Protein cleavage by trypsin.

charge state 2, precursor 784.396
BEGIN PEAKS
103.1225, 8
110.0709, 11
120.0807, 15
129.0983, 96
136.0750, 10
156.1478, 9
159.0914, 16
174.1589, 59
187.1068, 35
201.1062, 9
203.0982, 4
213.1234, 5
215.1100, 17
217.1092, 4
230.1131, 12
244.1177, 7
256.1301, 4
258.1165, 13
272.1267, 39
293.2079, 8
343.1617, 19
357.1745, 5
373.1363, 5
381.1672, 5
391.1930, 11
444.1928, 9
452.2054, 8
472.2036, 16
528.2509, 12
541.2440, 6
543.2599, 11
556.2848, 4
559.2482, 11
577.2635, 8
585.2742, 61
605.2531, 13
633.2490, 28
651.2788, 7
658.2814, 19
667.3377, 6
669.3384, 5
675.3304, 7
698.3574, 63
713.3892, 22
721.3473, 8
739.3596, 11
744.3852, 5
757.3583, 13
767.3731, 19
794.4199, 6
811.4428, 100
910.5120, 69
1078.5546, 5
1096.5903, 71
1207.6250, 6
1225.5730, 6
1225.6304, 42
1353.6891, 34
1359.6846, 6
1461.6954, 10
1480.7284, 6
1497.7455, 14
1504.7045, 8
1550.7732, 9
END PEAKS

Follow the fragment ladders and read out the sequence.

Given a precursor m/z of 784.396 and a charge of 2+, the neutral mass equals 1566.777 Da.

y ions, from the C-terminus, starting at water plus a proton (19.018):
y ion 391.1930: +372.1752 = maybe W + W
y ion 528.2509: +137.0579 = H
y ion 585.2742: +57.0233 = G
y ion 698.3574: +113.0832 = L/I
y ion 811.4428: +113.0854 = L/I
y ion 910.5120: +99.0692 = V
y ion 1096.5903: +186.0783 = W
y ion 1225.6304: +129.0401 = E
y ion 1353.6891: +128.0587 = perhaps Q, or A + G (order unknown)
Taking the last y ion from MH+ leaves 214.10 = perhaps D + V (order unknown)

b series, read from the N-terminus, starting from a proton (1.007):
b ion 272.1267: +271.1194 = perhaps D + R (order unknown)
b ion 343.1617: +71.0350 = A
b ion 472.2036: +129.0419 = E
b ion 658.2814: +186.0778 = W
b ion 757.3583: +99.0769 = V

The complement of y 1353.6891 lies 57.02 from b 272.1267: G

The steps fix [gap 214.10]GAEWVLLGH[gap 372.1752], where a mass stands for residues that they leave open. L = Leu or Ile.

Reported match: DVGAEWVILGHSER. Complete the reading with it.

214.10 = DV (calculated 214.095)
372.1752 = SER (calculated 372.176)
Its calculated mass is 1566.779 Da, and the precursor gives 1566.777.

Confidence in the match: 99%
What each peak is: y3 at 391.1930, y4 at 528.2509, y5 at 585.2742, y6 at 698.3574, y7 at 811.4428, y8 at 910.5120, y9 at 1096.5903, y10 at 1225.6304, y12 at 1353.6891, b3 at 272.1267, b4 at 343.1617, b5 at 472.2036, b6 at 658.2814, b7 at 757.3583, y7-NH3 at 794.4199, y10-H2O at 1207.6250, a2 at 187.1068, internal-VGAE at 357.1745, imm. H at 110.0709, imm. W at 159.0914